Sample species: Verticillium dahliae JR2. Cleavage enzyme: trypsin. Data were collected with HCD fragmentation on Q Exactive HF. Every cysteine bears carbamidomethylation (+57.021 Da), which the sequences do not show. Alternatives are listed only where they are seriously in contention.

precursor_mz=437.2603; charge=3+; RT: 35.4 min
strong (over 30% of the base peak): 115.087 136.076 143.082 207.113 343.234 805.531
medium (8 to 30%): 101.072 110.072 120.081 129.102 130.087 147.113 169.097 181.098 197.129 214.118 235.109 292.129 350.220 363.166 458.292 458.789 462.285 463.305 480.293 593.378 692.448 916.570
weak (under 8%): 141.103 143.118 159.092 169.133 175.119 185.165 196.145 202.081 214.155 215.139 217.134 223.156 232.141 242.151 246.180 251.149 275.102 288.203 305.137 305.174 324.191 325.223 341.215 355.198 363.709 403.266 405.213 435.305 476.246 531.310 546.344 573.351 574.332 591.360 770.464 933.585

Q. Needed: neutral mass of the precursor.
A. Subtract 1.00728 from the m/z and multiply the result by 3: 1308.759 Da.

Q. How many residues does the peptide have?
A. Residues: 12.

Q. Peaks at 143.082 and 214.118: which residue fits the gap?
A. The spacing comes out at 71.036. That corresponds to alanine (A), residue mass 71.037.

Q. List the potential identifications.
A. AAAYQLVLHPVK
Match probability: 99%
Other contenders: nothing close

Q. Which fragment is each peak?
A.
y1 147.113
y2 246.180
y3 343.234
y4 480.293
y5 593.378
y6 692.448
y7 805.531
y7²⁺ 403.266
y8 933.585
b2 143.082
b3 214.118
y1-H2O 129.102
y1-NH3 130.087
y3-H2O 325.223
y4-H2O 462.285
y8-NH3 916.570
y8-NH3²⁺ 458.789
a2 115.087
int PV-CO 169.133
int PV 197.129
int AY-CO 207.113
int QL-CO 214.155
int LH-CO 223.156
int AY 235.109
int QL 242.151
int LH 251.149
int YQ 292.129
int VLH 350.220
int AYQ 363.166
int YQL 405.213
int LVLH 463.305
Imm-Q 101.072
Imm-H 110.072
Imm-Y 136.076

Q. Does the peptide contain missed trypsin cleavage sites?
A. No missed sites.

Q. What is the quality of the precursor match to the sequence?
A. Computed m/z 437.2591, giving +2.8 ppm error.

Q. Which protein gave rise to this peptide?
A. Gylcosyl hydrolase 115 C-terminal domain-containing protein (BJF96_g2867, A0AA44WLR4), residues 545 to 556; the same sequence is also encoded elsewhere (other genes: 1).

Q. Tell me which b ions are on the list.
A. b2 and b3.